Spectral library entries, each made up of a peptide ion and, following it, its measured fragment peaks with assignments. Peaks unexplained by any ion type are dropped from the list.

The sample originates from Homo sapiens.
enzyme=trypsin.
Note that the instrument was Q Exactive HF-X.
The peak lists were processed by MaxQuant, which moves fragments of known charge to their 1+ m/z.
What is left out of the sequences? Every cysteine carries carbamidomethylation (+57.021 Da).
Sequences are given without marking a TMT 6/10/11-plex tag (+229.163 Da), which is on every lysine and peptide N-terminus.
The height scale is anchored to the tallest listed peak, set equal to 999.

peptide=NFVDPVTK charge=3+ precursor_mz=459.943
120.081 115 imm(F)
169.134 206 int. PV-CO
185.093 54 int. DP-CO
197.129 47 int. PV
201.124 21 int. VT
213.088 25 int. DP
215.103 20 int. VD
230.171 385 intact tag
316.219 47 a1
337.227 15 y4++
344.214 391 b1
376.277 321 y1
463.288 224 a2
477.325 999 y2
491.283 597 b2
558.383 33 y3-H2O
562.357 72 a3
576.393 162 y3
590.352 163 b3
655.435 47 y4-H2O
673.447 90 y4
688.353 14 b4-NH3
705.379 834 b4
802.433 20 b5
Match probability: 99%

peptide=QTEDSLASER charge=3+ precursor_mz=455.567
102.055 148 imm(E)
112.087 88 imm(R-NH3)
158.093 131 y1-NH3
175.119 594 y1
230.171 999 intact tag
330.236 54 a1
358.230 162 b1
391.194 173 y3
441.267 50 b2-H2O
459.278 126 b2
462.232 496 y4
575.316 69 y5
588.320 96 b3
662.350 53 y6
703.348 273 b4
772.369 93 b5-H2O
790.380 98 b5
Match probability: 99%